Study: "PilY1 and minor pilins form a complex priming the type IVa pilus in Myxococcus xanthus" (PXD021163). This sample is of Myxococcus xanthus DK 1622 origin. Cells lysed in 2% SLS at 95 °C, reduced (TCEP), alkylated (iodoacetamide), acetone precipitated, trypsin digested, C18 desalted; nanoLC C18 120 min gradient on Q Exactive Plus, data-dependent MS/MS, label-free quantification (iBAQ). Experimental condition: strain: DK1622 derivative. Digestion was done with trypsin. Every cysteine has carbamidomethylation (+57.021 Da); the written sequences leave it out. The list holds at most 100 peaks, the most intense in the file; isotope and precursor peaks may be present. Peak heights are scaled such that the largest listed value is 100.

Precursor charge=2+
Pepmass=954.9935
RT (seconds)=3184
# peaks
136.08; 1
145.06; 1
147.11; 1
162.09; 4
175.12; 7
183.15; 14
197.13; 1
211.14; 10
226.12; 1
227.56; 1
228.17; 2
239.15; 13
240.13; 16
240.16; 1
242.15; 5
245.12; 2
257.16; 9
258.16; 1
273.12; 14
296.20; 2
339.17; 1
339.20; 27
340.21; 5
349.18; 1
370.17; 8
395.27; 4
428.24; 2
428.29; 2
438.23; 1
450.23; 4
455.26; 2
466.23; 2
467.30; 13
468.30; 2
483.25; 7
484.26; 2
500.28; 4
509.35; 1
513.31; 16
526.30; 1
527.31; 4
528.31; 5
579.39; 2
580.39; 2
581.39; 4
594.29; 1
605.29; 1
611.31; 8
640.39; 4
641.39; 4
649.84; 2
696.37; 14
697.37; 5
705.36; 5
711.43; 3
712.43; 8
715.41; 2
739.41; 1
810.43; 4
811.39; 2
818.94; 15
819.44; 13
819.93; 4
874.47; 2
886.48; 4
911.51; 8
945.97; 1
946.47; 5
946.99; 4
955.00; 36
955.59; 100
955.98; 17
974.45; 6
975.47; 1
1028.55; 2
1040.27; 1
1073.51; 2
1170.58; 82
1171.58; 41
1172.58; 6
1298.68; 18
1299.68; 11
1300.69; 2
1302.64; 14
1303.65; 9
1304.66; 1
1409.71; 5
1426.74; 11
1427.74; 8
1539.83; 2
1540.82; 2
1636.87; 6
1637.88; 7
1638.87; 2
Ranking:
  SGQPIQKPVYDFVTSSR 0.99
PTMs: none
Calculated mass: 1907.9741 Da
Share of listed intensity explained: 62%
Bond coverage: 12 of 16
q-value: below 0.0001
From protein: Uridine kinase (udk, Q1D4T9)
Residues: 78-94
Taxon: Myxococcus xanthus
Neutral mass: 1907.972 Da
Peak annotations: 136.08 imm Y, 145.06 b2, 175.12 y1, 183.15 int. PI-28, 197.13 int. PV, 211.14 int. PI, 226.12 int. QP, 242.15 int. IQ, 245.12 a3, 257.16 int. QK, 258.16 int. QK 13C, 273.12 b3, 339.20 int. QPI, 340.21 int. QPI 13C, 349.18 y3, 370.17 b4, 450.23 y4, 455.26 a5, 466.23 b5-17, 467.30 int. PIQK, 468.30 int. PIQK 13C, 483.25 b5, 484.26 b5 13C, 594.29 b6-17, 611.31 b6, 649.84 y11(2+), 696.37 y6, 697.37 y6 13C, 705.36 y12-17(2+), 739.41 b7, 810.43 y14-17(2+), 811.39 y7, 818.94 y14(2+), 819.44 y14(2+) 13C, 819.93 y14(2+) 13C2, 874.47 y15-17(2+), 946.47 precursor-17(2+), 955.00 precursor(2+), 974.45 y8, 1170.58 y10, 1171.58 y10 13C, 1172.58 y10 13C2, 1298.68 y11, 1299.68 y11 13C, 1300.69 y11 13C2, 1409.71 y12-17, 1426.74 y12, 1427.74 y12 13C, 1539.83 y13, 1540.82 y13 13C, 1636.87 y14, 1637.88 y14 13C